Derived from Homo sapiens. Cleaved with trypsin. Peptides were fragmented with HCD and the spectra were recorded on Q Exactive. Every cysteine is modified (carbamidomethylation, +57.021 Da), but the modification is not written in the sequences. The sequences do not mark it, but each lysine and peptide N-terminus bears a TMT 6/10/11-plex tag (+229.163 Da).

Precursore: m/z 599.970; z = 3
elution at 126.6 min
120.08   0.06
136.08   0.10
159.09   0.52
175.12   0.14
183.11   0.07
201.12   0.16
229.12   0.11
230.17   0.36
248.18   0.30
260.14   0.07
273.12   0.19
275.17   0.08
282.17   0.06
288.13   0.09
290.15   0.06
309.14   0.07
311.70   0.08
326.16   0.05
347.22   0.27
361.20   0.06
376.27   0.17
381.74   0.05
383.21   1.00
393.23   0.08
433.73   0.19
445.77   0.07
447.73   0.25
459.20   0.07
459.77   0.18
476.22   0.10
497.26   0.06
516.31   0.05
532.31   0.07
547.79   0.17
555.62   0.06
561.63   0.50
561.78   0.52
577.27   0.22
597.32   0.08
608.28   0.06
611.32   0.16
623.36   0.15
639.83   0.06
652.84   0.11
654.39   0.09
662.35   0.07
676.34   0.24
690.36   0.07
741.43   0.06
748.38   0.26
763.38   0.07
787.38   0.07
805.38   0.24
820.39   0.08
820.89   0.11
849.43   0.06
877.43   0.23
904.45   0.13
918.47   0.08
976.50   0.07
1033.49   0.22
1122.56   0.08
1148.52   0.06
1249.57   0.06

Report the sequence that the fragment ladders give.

Precursor record: m/z 599.970 | charge 3+ | neutral mass 1796.888 Da.

y series read C-terminus first; origin at water plus a proton (19.018):
y2 290.15: +271.13 = a mass that would fit D + R
y3 476.22: +186.07 = W
y4 577.27: +101.05 = T
y5 676.34: +99.07 = V
y6 805.38: +129.04 = E
y7 904.45: +99.07 = V
y8 1033.49: +129.04 = E
y9 1148.52: +115.03 = D
y10 1249.57: +101.05 = T
From the last y ion up to MH+: 548.33 = a mass that would fit R + Y, after taking off the terminal +229.16

Reading the b ions from the N-terminus, with a proton (1.007) as the start:
b1 393.23: +392.22 = Y with the terminal +229.16
b? 1122.56: +729.33 = a gap, not read here

Joining the ladders at b 393.23 and y 1249.57: 156.10 = R

Partial sequence: YRTDEVEVTW{271.13}.

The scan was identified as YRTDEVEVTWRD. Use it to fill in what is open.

RD weighs 271.128, for the gap of 271.13.
Calculated mass 1796.890 Da; observed 1796.888 Da.

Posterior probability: 99%
What each peak is:
136.08 → imm Y
159.09 → imm W
183.11 → int VT-H2O
201.12 → int VT
229.12 → int EV
230.17 → whole tag
260.14 → int TW-CO
273.12 → y2-NH3
275.17 → b2++
288.13 → int TW
290.15 → y2
383.21 → b4++
393.23 → b1
447.73 → b5++
459.20 → y3-NH3
476.22 → y3
497.26 → b6++
532.31 → b2-NH3
561.78 → b7++
577.27 → y4
611.32 → b8++
652.84 → b9-H2O++
676.34 → y5
748.38 → b4-NH3
787.38 → y6-H2O
805.38 → y6
877.43 → b5-NH3
904.45 → y7
976.50 → b6-NH3
1033.49 → y8
1122.56 → b7
1148.52 → y9
1249.57 → y10